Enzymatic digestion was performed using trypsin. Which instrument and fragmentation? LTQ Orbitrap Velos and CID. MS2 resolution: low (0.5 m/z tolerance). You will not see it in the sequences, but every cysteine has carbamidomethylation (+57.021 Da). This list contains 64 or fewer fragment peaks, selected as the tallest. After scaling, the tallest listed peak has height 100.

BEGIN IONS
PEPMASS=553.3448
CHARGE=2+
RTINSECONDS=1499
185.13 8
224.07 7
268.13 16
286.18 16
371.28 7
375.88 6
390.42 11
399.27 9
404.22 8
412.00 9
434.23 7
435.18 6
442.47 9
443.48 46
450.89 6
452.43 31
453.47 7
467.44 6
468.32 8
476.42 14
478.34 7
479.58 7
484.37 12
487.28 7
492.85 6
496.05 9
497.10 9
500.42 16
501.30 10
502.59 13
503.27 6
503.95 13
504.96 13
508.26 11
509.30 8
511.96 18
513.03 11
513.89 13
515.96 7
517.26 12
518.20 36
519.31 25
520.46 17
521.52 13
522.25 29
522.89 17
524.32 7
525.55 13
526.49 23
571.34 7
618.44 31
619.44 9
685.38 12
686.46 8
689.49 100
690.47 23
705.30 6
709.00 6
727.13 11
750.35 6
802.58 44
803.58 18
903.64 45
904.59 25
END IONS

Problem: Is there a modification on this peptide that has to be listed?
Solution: Yes, it has a heavy SILAC label on K9 and a heavy SILAC label on K10.

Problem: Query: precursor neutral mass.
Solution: The value is 1104.675 Da, the product of (m/z − 1.00728) and 2.

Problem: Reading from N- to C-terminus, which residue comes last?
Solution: That is lysine (K).

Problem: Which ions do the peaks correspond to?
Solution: {"390.42": "y3", "618.44": "y5", "689.49": "y6", "802.58": "y7", "903.64": "y8", "452.43": "y8++", "476.42": "b9++", "443.48": "y8-H2O++", "185.13": "b2-H2O", "286.18": "b3-H2O", "399.27": "b4-H2O", "619.44": "y5 isotope", "690.47": "y6 isotope", "803.58": "y7 isotope", "904.59": "y8 isotope"}

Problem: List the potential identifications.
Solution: TTTIAVEVK[Label:13C(6)15N(2)]K[Label:13C(6)15N(2)]
Posterior probability: 99%